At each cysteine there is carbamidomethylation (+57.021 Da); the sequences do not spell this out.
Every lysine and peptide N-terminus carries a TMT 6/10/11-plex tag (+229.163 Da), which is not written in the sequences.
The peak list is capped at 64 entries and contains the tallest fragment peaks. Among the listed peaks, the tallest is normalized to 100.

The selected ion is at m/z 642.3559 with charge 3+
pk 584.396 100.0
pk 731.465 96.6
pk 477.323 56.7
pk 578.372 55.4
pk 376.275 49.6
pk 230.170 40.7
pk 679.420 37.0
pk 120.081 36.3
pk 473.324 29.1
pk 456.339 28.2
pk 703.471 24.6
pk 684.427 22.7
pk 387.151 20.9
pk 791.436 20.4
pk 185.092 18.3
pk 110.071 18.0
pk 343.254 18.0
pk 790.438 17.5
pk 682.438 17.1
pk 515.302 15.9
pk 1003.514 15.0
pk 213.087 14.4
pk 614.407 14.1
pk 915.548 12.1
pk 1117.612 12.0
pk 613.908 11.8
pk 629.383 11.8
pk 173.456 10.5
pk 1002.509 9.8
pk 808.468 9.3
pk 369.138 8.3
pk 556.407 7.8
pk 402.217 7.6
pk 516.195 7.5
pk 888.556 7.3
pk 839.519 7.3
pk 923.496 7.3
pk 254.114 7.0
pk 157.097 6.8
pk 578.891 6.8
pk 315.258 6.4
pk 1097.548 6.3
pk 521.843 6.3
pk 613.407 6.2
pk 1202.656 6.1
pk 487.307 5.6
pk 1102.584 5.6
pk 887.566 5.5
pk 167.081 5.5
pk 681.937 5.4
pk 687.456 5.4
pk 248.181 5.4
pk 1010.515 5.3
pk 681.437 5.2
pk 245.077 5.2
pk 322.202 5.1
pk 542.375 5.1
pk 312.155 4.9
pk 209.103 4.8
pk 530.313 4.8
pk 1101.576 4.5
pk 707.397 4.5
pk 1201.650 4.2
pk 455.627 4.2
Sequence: LLQFPSSDETTTK (0.99)
Modified residues: only the fixed ones | Elemental formula: C80[13C]8H143N17[15N]2O28 | Intensity explained: 66% | Order not fixed by the main ion series: none
Fragment matches:
120.081	imm F
157.097	int. PS-CO
167.081	int. PS-H2O
185.092	int. PS
230.170	whole tag
245.077	int. DE
315.258	a(1)
343.254	b(1)
376.275	y(1)
387.151	int. PSSD
456.339	b(2)
477.323	y(2)
516.195	int. PSSDE
556.407	a(3)
578.372	y(3)
584.396	b(3)
679.420	y(4)
703.471	a(4)
731.465	b(4)
791.436	y(5)-NH3
808.468	y(5)
915.548	b(6)
923.496	y(6)
1010.515	y(7)
1097.548	y(8)
1117.612	b(8)

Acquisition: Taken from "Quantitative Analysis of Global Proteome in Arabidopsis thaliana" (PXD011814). The origin of the sample is Arabidopsis thaliana. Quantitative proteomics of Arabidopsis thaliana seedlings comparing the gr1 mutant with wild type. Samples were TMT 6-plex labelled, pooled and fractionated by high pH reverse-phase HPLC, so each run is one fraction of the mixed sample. Conditions of this sample: material: seedling. Proteins were proteolysed with trypsin. Spectra were recorded on Q Exactive using HCD fragmentation.